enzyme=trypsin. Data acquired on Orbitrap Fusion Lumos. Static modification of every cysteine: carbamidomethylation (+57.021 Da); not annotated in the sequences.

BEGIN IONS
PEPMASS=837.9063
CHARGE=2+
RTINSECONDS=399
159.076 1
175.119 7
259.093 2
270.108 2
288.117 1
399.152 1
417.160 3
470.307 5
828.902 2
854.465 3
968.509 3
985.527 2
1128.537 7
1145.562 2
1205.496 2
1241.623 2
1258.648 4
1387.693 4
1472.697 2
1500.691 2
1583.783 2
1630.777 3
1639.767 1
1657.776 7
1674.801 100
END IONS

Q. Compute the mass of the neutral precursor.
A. From (m/z − 1.00728) × 2 we get 1673.798 Da.

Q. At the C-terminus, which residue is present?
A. R = arginine.

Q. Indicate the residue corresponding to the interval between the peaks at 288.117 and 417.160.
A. Spacing 129.043 -> glutamate (E), residue mass 129.043.

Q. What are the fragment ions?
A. 159.076: b2 | 175.119: y1 | 270.108: b3-H2O | 288.117: b3 | 399.152: b4-H2O | 417.160: b4 | 470.307: y4 | 828.902: precursor-H2O(2+) | 854.465: y8-NH3 | 968.509: y9-NH3 | 985.527: y9 | 1128.537: y10-NH3 | 1145.562: y10 | 1205.496: b11 | 1241.623: y11-NH3 | 1258.648: y11 | 1387.693: y12 | 1472.697: a14 | 1500.691: b14 | 1674.801: precursor

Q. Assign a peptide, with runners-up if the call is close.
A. GTEEICNGGMRPVVR (99%)

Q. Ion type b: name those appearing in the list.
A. b2, b3, b4, b11 and b14.

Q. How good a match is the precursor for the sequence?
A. Using the theoretical m/z of 837.9062, one obtains an error of +0.2 ppm.

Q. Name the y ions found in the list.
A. y1, y4, y9, y10, y11 and y12.